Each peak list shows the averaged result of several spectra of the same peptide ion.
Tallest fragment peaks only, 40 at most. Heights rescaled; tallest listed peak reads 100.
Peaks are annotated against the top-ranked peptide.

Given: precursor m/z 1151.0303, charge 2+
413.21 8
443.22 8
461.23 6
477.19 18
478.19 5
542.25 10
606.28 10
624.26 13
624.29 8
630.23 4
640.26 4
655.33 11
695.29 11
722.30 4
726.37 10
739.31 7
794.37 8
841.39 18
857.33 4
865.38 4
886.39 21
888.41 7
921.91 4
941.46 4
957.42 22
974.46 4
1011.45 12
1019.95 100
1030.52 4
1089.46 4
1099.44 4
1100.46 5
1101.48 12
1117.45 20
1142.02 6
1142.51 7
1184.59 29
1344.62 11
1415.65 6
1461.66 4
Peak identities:
413.21 → y4
542.25 → y5 +E
655.33 → y6 +L
726.37 → y7 +A
841.39 → y8 +D
1184.59 → y11 +PFV
1344.62 → y12 +C[+57.0215]
1415.65 → y13 +A
1019.95 → y18^2
1101.48 → y19^2 +Y
461.23 → b4
624.29 → b5 +Y
739.31 → b6 +D
886.39 → b7 +F
957.42 → b8 +A
1117.45 → b9 +C[+57.0215]
443.22 → b4-18
606.28 → b5-18
1099.44 → b9-18
1089.46 → a9
1142.02 → precursor-18^2
1142.51 → precursor-17^2
477.19 → int(PTYD)
624.26 → int(PTYDF)
695.29 → int(PTYDFA)
478.19 → int(PTYD) M+1
Best candidate: VYPTYDFAC[+57.0215]PFVDALEGVTH
Conf.: near certain
Alternatives: -
Elemental formula: C107H149N23O32S
Theoretical neutral mass: 2300.0460 Da
Explained intensity: 84%
Cleavages seen: 13 of 19

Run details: Source organism: Zea mays. Ion dissociation was performed by CID.